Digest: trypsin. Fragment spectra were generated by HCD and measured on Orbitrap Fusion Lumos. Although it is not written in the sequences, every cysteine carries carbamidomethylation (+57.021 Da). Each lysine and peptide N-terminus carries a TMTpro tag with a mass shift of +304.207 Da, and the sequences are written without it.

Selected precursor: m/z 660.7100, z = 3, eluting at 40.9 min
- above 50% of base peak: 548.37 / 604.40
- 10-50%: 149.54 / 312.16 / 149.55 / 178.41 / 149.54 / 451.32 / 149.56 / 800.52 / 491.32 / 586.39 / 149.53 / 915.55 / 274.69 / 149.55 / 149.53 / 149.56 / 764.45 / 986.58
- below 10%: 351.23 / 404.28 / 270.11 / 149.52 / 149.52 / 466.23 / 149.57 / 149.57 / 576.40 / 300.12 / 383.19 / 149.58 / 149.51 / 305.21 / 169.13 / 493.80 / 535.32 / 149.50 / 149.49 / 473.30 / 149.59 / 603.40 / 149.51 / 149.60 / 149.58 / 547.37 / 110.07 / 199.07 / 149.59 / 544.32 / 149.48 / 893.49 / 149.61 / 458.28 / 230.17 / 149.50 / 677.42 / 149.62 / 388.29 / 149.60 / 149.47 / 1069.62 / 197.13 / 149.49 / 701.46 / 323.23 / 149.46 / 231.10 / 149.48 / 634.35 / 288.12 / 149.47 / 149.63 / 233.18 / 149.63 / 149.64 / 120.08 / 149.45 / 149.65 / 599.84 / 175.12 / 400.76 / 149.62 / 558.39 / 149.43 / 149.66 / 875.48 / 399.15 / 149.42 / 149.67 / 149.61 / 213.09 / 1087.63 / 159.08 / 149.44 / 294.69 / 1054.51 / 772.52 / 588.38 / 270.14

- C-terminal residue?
  Lysine (K).

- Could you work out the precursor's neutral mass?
  Subtract 1.00728 from the m/z and multiply the result by 3: 1979.108 Da.

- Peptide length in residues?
  A total of 13 residues.

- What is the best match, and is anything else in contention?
  VSIPVDATESEPK
Match confidence: 0.99

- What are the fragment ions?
  451.32: y1; 548.37: y2; 274.69: y2++; 677.42: y3; 764.45: y4; 893.49: y5; 404.28: b1; 491.32: b2; 604.40: b3; 701.46: b4; 800.52: b5; 915.55: b6; 986.58: b7; 1087.63: b8; 875.48: y5-H2O; 473.30: b2-H2O; 586.39: b3-H2O; 1069.62: b8-H2O; 576.40: a3; 772.52: a5; 169.13: int PV-CO; 197.13: int PV; 213.09: int TE-H2O; 231.10: int TE; 270.11: int DAT-H2O; 288.12: int DAT; 312.16: int PVD; 383.19: int PVDA; 305.21: cleaved tag

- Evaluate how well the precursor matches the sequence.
  From the calculated m/z, 660.7097, an error of +0.5 ppm follows.

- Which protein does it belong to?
  Cotranscriptional regulator ARB2A (ARB2A, Q8WUF8), residues 122 to 134.